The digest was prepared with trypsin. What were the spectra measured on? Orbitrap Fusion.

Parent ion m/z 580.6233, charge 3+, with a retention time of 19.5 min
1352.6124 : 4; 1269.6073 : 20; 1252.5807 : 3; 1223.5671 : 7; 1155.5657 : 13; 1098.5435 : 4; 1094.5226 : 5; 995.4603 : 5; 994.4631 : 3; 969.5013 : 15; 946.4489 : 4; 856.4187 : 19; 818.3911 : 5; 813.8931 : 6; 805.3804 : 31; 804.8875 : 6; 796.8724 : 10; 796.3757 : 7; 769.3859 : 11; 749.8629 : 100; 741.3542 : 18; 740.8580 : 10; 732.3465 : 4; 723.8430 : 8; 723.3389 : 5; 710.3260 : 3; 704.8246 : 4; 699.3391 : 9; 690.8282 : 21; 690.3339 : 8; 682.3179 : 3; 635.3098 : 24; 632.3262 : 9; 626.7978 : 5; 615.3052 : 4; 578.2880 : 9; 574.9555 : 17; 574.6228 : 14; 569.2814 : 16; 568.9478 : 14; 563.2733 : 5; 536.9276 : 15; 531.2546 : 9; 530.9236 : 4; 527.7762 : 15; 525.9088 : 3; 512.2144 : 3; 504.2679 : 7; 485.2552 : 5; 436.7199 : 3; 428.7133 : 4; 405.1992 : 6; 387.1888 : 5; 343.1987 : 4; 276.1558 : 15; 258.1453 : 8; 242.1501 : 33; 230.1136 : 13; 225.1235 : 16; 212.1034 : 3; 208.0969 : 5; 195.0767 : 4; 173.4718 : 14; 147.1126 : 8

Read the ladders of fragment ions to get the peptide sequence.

The neutral mass of the precursor (m/z 580.6233, 3+) is 1738.848 Da.

y series (read from the C-terminus; start 19.018, water plus a proton):
y1 147.1126: +128.0948 = K
y2 276.1558: +129.0432 = E
y3 405.1992: +129.0434 = E
y4 504.2679: +99.0687 = V
y5 632.3262: +128.0583 = Q
y6 769.3859: +137.0597 = H
y7 856.4187: +87.0328 = S
y8 969.5013: +113.0826 = L/I
y9 1098.5435: +129.0422 = E
y10 1155.5657: +57.0222 = G
y11 1269.6073: +114.0416 = N
Between the last y ion and the whole peptide (MH+): 470.25 = a stretch of undetermined residues

b-ion ladder, read starting at the N-terminus, from a single proton (1.007):
b2 242.1501: +241.1428 = tentatively L/I + Q, order unknown
b3 343.1987: +101.0486 = T

From b 343.1987, y 1269.6073 and the neutral mass: 128.06 = Q

These singly charged ions give only part of the sequence: [241.1428]TQNGELSHQVEEK. L stands for leucine or isoleucine, which have the same mass.

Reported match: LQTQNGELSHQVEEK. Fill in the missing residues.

241.1428 Da is LQ, whose residues add up to 241.143.
The whole peptide comes to 1738.849 Da, against 1738.848 measured.

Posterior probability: 0.99
Peak identities: y1 147.11; y2 276.16; y3 405.20; y4 504.27; y5 632.33; y6 769.39; y7 856.42; y7^2 428.71; y8 969.50; y8^2 485.26; y9 1098.54; y10 1155.57; y10^2 578.29; y11 1269.61; y11^2 635.31; y12^2 699.34; y13^2 749.86; y14^2 813.89; b2 242.15; b3 343.20; y2-H2O 258.15; y3-H2O 387.19; y5-NH3 615.31; y10-H2O^2 569.28; y11-NH3 1252.58; y11-NH3^2 626.80; y12-H2O^2 690.33; y12-NH3^2 690.83; y13-H2O^2 740.86; y13-NH3^2 741.35; y14-H2O^2 804.89; y14-NH3^2 805.38; b2-NH3 225.12; p-H2O^3 574.62; p-NH3^3 574.96; internal-QT-H2O 212.10; internal-QT 230.11